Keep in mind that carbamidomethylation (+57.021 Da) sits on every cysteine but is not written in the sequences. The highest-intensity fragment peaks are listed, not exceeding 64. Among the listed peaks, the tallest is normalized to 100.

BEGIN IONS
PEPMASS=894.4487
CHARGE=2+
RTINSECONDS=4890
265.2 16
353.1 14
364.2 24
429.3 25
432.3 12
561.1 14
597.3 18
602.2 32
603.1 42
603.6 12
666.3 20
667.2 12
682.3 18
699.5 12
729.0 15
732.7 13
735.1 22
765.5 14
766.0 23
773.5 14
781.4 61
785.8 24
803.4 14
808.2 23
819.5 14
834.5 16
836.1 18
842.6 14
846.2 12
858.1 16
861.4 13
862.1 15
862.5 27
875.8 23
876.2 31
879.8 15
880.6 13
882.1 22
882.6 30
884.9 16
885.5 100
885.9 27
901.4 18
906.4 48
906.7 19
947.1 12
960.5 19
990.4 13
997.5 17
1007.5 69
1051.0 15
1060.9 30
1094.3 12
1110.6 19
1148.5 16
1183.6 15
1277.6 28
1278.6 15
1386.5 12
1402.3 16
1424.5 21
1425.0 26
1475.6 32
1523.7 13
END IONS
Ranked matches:
1) [Formyl]-HVVFGNVTPETM[Oxidation]SVVK - 35%
What each peak is: {"432.3": "y4", "906.4": "y8", "1007.5": "y9 +T", "1277.6": "y12 +GNV", "1424.5": "y13 +F", "1523.7": "y14 +V", "265.2": "b2 +[Formyl]-HV", "364.2": "b3 +V", "682.3": "b6 +FGN", "781.4": "b7 +V", "882.6": "b8 +T", "990.4": "y9-17", "885.5": "p-18(2+)", "1278.6": "y12 M+1"}

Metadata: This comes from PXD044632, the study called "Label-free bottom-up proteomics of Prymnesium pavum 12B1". The biological material was derived from Prymnesium parvum. Experimental condition: strain: 12B1; material: lyophilized cell pellet; extract: tryptic peptides (urea/SDS lysate). Digestion enzyme: trypsin. Setup: Orbitrap Fusion, CID. Low-resolution MS/MS; allow 0.5 m/z on fragment masses.